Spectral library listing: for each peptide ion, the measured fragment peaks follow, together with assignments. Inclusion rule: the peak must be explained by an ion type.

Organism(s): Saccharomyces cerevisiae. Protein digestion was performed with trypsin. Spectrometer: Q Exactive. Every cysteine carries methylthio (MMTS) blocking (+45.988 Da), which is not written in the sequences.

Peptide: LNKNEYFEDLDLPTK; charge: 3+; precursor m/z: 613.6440
(129.102,33.57) y1-H2O+
(130.086,4.13) y1-NH3+
(136.075,47.97) imm Y
(147.112,19.73) y1+
(171.113,5.07) internal PT-CO
(199.107,5.34) internal PT
(201.123,17.24) internal DL-CO
(211.107,5.06) b2-NH3+
(228.133,10.83) b2+
(229.118,10.20) internal DL
(243.146,3.72) internal NK
(245.075,3.43) internal ED
(248.160,11.22) y2+
(249.123,9.61) internal FE-CO
(277.118,11.63) internal FE
(327.200,3.46) y3-H2O+
(344.145,9.86) internal DLD
(345.212,100.00) y3+
(392.145,3.57) internal FED
(407.157,4.04) internal NEY
(458.297,34.57) y4+
(470.270,3.27) b4+
(473.184,3.54) internal EDLD
(535.248,3.22) internal KNEY
(573.325,26.34) y5+
(599.311,14.42) b5+
(686.413,23.89) y6+
(745.346,4.71) b6-NH3+
(762.374,20.29) b6+
(801.429,42.50) y7+
(912.469,13.13) y8-H2O+
(930.475,29.59) y8+
(1077.550,15.44) y9+
Confidence in the match: firm, 99%

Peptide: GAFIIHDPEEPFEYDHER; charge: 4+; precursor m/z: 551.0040
(175.118,86.30) y1+
(276.133,21.03) b3+
(356.145,34.35) internal PEE
(360.157,19.85) y5++
(364.232,11.19) internal IIH
(366.176,53.57) internal IHD
(374.170,26.92) internal EPF
(441.220,87.86) y3+
(546.738,69.68) y8++
(556.248,47.46) y4+
(719.309,87.38) y5+
(724.305,17.48) y11++
(830.343,23.11) y6-H2O+
(848.347,100.00) y6+
(995.422,71.19) y7+
(1092.474,80.92) y8+
(1447.614,26.27) y11+
Confidence in the match: firm, 99%

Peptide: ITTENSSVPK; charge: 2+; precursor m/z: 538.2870
(84.045,2.08) imm E-H2O
(84.081,12.04) imm K-NH3
(86.097,100.00) imm L/I
(87.056,1.84) imm N
(129.102,25.78) y1-H2O+
(130.086,8.60) y1-NH3+
(147.112,11.41) y1+
(159.112,23.58) internal SV-CO
(185.092,4.32) internal TT-H2O
(187.108,10.58) internal SV
(187.144,30.40) a2+
(197.128,7.45) b2-H2O+
(203.102,8.06) internal TT
(215.139,18.03) b2+
(226.154,1.94) y2-H2O+
(231.097,5.11) internal TE
(244.165,41.28) y2+
(298.175,3.85) b3-H2O+
(343.234,3.99) y3+
(517.295,4.25) y5+
(631.338,12.10) y6+
(760.381,10.10) y7+
(861.432,32.18) y8+
(962.470,15.62) y9+
Confidence in the match: firm, 99%

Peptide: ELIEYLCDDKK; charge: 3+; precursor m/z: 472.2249
(102.055,9.97) a1+
(129.102,100.00) y1-H2O+
(130.086,13.68) y1-NH3+
(136.076,77.99) imm Y
(147.113,48.16) y1+
(187.107,10.54) y3-NH3++
(215.139,81.94) a2+
(225.123,20.66) b2-H2O+
(243.132,53.95) b2+
(244.130,12.34) y4-H2O++
(275.210,39.13) y2+
(390.232,12.53) y3+
(505.266,9.61) y4+
(654.261,84.93) y5+
(767.335,29.23) y6+
(930.402,22.32) y7+
Confidence in the match: firm, 99%

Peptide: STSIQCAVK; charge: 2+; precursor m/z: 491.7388
(72.081,21.24) imm V
(74.060,7.40) imm T
(84.044,8.50) imm Q-NH3
(84.081,13.82) imm K-NH3
(86.097,100.00) imm L/I
(101.071,3.85) imm Q
(129.102,18.51) y1-H2O+
(130.086,5.66) y1-NH3+
(147.112,15.53) y1+
(161.091,11.35) a2+
(171.076,6.93) b2-H2O+
(189.086,8.79) b2+
(258.108,2.31) b3-H2O+
(317.215,2.22) y3+
(594.270,12.29) y5+
(707.357,2.58) y6+
(794.380,9.59) y7+
Confidence in the match: firm, 99%

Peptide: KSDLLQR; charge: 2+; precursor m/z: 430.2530
(60.045,14.52) imm S
(84.045,18.00) imm Q-NH3
(84.081,100.00) imm K-NH3
(86.097,67.79) imm L/I
(88.039,5.15) imm D
(101.071,5.30) imm Q
(101.108,4.74) a1+
(158.092,16.23) y1-NH3+
(175.118,87.35) y1+
(199.107,5.38) b2-NH3+
(216.134,4.84) b2+
(286.150,4.00) y2-NH3+
(303.176,3.86) y2+
(421.738,10.06) precursor-NH3++
(529.342,11.57) y4+
(644.365,15.28) y5+
(731.401,32.24) y6+
Confidence in the match: firm, 99%